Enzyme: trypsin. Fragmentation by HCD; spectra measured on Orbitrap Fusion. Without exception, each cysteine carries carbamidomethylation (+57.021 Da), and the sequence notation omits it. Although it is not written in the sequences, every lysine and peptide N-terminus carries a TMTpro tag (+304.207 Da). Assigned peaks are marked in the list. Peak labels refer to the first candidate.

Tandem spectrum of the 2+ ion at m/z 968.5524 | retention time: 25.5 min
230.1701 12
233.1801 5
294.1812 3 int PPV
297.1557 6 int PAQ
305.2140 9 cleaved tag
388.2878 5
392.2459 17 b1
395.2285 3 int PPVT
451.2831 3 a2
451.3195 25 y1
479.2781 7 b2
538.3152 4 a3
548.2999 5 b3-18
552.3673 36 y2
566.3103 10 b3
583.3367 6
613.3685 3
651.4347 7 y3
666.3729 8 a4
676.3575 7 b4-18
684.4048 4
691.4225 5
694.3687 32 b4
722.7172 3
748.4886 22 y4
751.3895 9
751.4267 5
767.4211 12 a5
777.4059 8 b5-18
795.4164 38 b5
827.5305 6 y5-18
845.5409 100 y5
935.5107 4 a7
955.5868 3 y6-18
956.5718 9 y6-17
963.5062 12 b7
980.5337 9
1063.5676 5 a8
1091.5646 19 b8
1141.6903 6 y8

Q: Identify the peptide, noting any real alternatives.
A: SSSQTPAQPPVTK (confidence 99%)

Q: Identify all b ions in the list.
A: b1, b2, b3, b4, b5, b7 and b8.

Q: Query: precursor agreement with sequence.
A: The m/z calculates to 968.5534, so the error is -1.0 ppm.

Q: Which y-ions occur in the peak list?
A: y1, y2, y3, y4, y5 and y8.

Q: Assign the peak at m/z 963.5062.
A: Ion b7 is the peak at m/z 963.5062: the first 7 residues (SSSQTPA), charge 1+.